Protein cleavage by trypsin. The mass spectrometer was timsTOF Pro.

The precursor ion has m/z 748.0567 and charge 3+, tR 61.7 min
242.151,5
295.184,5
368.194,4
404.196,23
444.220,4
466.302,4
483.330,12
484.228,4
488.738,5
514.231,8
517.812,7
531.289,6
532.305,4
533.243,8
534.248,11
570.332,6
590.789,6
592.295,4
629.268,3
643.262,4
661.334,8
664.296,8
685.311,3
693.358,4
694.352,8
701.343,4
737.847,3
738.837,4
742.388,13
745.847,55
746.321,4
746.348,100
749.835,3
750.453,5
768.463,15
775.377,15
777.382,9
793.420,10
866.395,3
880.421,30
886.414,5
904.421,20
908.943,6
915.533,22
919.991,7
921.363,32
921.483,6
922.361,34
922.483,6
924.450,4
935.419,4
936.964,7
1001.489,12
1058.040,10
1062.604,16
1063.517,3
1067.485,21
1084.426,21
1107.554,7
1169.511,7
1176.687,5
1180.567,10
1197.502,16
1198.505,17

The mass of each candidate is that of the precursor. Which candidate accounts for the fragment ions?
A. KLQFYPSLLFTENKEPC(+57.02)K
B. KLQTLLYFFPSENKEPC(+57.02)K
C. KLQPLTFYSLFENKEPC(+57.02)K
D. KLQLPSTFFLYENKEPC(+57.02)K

D fits best. b and y ions that find a matching peak: 7 for A, 7 for B, 7 for C and 17 for D.

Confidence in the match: 99%
Fragment annotation: 404.196 -> y3 | 466.302 -> b4-NH3 | 483.330 -> b4 | 533.243 -> y4 | 534.248 -> y8 2+ | 590.789 -> y9 2+ | 661.334 -> y5 | 693.358 -> int. PSTFFL | 737.847 -> y11 2+ | 742.388 -> parent-NH3 3+ | 750.453 -> b7-H2O | 768.463 -> b7 | 775.377 -> y6 | 880.421 -> y14 2+ | 886.414 -> y7-H2O | 904.421 -> y7 | 915.533 -> b8 | 919.991 -> b15 2+ | 936.964 -> y15 2+ | 1062.604 -> b9 | 1067.485 -> y8 | 1180.567 -> y9